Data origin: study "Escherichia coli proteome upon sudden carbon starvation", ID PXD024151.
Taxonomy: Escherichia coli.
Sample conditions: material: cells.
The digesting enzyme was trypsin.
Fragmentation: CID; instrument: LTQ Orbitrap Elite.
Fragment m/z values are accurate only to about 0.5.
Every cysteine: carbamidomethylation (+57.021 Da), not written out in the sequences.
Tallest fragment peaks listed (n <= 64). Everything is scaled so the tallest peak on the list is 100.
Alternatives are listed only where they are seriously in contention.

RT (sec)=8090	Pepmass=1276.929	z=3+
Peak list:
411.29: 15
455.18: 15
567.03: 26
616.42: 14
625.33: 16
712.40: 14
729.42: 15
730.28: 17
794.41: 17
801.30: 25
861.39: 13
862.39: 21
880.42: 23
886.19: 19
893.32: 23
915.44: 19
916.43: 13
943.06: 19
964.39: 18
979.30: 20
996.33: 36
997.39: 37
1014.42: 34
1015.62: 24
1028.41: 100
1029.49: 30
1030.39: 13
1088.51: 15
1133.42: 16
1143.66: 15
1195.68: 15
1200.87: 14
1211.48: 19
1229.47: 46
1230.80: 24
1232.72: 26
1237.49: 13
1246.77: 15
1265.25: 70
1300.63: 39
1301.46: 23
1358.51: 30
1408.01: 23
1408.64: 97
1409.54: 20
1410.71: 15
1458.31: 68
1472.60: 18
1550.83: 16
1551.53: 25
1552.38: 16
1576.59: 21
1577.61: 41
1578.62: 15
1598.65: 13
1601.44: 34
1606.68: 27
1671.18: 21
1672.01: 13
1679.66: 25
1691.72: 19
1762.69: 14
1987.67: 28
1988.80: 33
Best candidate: NGTTVQQWVSQAGAQDCVLALENESNPHNLGGM[+15.9949]MR
Probability: 0.50
Lower-ranked matches: NGTTVQQWVSQAGAQDCVLALENESNPHNLGGMM[+15.9949]R, 0.40
Species: Escherichia coli | Precursor neutral mass: 3827.765 Da
Assignments (top candidate): {"455.18": "b5-H2O", "567.03": "y5", "729.42": "b7", "794.41": "y7", "801.30": "y14 2+ or y21 3+", "893.32": "y16 2+", "915.44": "b8", "996.33": "b9-H2O", "997.39": "b9-NH3", "1014.42": "b9", "1028.41": "y9", "1029.49": "y9 iso1", "1200.87": "y21 2+", "1211.48": "b11-H2O or y11-H2O", "1229.47": "y11 or b11", "1265.25": "y23 2+", "1358.51": "y12", "1408.01": "y26 2+", "1472.60": "y13", "1550.83": "y28 2+", "1601.44": "y14", "1679.66": "b32-H2O 2+", "1762.69": "b33 2+"}